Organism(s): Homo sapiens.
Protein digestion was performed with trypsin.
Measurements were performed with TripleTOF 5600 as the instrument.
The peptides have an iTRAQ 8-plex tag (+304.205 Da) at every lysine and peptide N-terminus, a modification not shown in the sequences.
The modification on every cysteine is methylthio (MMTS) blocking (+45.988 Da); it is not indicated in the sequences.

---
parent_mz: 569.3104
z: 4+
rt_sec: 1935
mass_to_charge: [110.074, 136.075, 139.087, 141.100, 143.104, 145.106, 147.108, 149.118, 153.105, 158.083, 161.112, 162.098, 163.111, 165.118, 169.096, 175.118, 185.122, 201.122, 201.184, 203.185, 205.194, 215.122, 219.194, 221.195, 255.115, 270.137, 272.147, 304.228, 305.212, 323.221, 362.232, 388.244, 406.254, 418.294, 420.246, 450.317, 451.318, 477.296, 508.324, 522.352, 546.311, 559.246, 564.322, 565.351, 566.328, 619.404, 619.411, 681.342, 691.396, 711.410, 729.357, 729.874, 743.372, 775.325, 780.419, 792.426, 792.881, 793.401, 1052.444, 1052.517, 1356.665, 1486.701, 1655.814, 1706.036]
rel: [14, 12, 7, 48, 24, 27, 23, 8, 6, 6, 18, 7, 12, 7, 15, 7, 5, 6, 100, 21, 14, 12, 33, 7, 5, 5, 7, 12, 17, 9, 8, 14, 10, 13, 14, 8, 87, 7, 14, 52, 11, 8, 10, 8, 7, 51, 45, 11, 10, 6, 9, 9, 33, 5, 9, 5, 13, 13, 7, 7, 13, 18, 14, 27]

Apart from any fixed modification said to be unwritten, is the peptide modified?
No modifications to list.

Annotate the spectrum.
{"intact tag": 305.212, "b1": 406.254, "y1": 451.318, "b2": 477.296, "y2": 522.352, "b3-H2O": 546.311, "b3": 564.322, "y3": 619.411, "b4": 711.410, "b11++": 743.372, "b5-H2O": 780.419, "b12++": 792.881, "b10": 1356.665, "b13": 1655.814}

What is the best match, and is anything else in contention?
TASFSESRADEVAPAK
Conf.: 99%

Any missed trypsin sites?
Total missed: 1 (after R8).

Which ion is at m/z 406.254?
The ion b1 accounts for m/z 406.254: the first residue (T), charge 1+.

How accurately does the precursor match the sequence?
The m/z calculates to 569.3101, so the error is +0.5 ppm.